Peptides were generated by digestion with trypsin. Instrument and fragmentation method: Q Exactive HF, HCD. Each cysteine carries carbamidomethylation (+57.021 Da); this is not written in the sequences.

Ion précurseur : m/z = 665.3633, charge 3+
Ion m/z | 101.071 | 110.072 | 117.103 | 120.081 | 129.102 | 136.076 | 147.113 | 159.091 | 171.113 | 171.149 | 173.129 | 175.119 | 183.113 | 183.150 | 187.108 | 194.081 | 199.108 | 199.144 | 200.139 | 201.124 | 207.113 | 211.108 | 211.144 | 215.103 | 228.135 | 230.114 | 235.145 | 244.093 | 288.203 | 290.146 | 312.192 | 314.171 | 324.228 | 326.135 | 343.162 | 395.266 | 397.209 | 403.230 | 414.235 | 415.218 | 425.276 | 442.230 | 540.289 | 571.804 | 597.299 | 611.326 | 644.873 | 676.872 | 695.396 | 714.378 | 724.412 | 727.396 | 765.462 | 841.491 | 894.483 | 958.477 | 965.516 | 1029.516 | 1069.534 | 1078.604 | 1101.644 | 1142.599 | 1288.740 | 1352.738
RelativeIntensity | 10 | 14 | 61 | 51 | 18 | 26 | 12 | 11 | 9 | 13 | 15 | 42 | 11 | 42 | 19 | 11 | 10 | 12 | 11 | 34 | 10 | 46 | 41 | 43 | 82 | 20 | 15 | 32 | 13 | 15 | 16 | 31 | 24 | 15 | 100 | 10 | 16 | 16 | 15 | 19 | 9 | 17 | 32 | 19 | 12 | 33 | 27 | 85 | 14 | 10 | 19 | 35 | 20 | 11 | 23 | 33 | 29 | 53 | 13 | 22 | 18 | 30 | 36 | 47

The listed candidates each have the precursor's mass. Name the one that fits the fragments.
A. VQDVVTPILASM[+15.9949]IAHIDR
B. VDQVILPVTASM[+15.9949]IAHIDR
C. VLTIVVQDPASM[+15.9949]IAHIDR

(A)

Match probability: 99%
Identified fragments: 101.071: imm Q, 110.072: imm H, 171.113: int. TP-CO, 171.149: int. VV-CO, 173.129: int. VT-CO, 175.119: y1, 183.113: int. VT-H2O, 183.150: int. PI-CO, 187.108: int. DV-CO, 199.108: int. TP, 199.144: int. VV, 200.139: a2, 201.124: int. VT, 211.108: b2-NH3, 211.144: int. PI, 215.103: int. DV, 228.135: b2, 244.093: int. QD, 290.146: y2, 312.192: int. TPI, 314.171: int. DVV, 324.228: int. PIL, 326.135: b3-NH3, 343.162: b3, 395.266: int. PILA, 403.230: y3, 414.235: a4, 415.218: int. DVVT, 425.276: int. TPIL, 442.230: b4, 540.289: y4, 571.804: y10^2+, 611.326: y5, 644.873: y12-CH4SO^2+, 676.872: y12^2+, 695.396: y13-CH4SO^2+, 724.412: y6, 727.396: y13^2+, 894.483: y8-CH4SO, 958.477: y8, 965.516: y9-CH4SO, 1029.516: y9, 1078.604: y10-CH4SO, 1142.599: y10, 1288.740: y12-CH4SO, 1352.738: y12